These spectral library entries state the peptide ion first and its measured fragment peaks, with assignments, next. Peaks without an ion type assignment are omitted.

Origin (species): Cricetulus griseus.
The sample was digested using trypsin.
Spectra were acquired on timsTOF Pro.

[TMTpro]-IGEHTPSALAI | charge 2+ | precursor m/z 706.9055
{110.0720, 10000} (imm(H));
{369.2140, 620} (internal-PSAL);
{576.3640, 828} (a3);
{604.3610, 3916} (b3);
{698.3990, 754} (parent-NH3 2+);
{713.4240, 1217} (a4);
{741.4220, 4763} (b4);
{814.4760, 2301} (a5);
{824.4560, 1082} (b5-H2O);
{842.4680, 6618} (b5);
{1026.5460, 2486} (b7);
{1079.5780, 3648} (b8-H2O);
{1097.5890, 2437} (b8);
{1210.6820, 1374} (b9);
{1412.8010, 1942} (parent)
ID confidence: high

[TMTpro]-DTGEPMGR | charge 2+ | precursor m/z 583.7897
{215.1150, 1513} (y2-NH3);
{443.2090, 3806} (y4-NH3);
{460.2330, 9787} (y4);
{578.3090, 2581} (b3);
{679.3580, 1570} (a4);
{707.3510, 4961} (b4);
{747.3450, 10000} (y7);
{935.4450, 1080} (b6)
ID confidence: high

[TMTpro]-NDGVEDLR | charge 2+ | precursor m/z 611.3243
{175.1200, 9579} (y1);
{288.2030, 5332} (y2);
{403.2280, 791} (y3);
{534.2740, 853} (b2);
{591.3080, 2171} (b3);
{688.3610, 10000} (y6);
{934.4420, 3835} (b6)
ID confidence: high